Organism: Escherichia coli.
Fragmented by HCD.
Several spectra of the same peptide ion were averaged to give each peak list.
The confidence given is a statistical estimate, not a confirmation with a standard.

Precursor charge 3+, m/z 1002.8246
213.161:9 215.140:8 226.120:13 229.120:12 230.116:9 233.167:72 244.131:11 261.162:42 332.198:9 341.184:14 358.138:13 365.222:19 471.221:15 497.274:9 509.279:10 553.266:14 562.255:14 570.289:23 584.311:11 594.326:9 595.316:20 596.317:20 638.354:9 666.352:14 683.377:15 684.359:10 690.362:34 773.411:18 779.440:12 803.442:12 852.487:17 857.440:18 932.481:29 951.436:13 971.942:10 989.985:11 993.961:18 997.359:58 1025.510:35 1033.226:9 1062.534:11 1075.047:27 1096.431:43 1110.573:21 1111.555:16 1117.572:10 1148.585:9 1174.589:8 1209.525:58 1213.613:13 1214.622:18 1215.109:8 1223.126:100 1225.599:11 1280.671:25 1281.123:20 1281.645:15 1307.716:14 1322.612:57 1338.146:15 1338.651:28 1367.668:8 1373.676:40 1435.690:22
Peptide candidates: {"FLADDPQAVADLSRFENGQELPPGTYR": "high"}
Mods: none
Intensity explained: 44%
Backbone bonds with an ion: 12 of 26
Residues the ladder does not order: F1-L2, D11-N17, G18-Q19, P22-R27
Peaks accounted for:
226.120	PQ internal
229.120	DL internal
233.167	a(2)
261.162	b(2)
332.198	b(3)
365.222	LPPG internal
562.255	b(5)
690.362	y(6)
803.442	y(7)
932.481	y(8)
989.985	y(17)^2
1025.510	y(18)^2
1075.047	y(19)^2
1110.573	y(20)^2
1117.572	y(10)
1174.589	y(21)^2
1213.613	y(11)-H2O
1214.622	y(11)-H2O isotope
1223.126	y(22)^2
1338.146	y(24)^2
1338.651	y(24)^2 isotope
1373.676	y(25)^2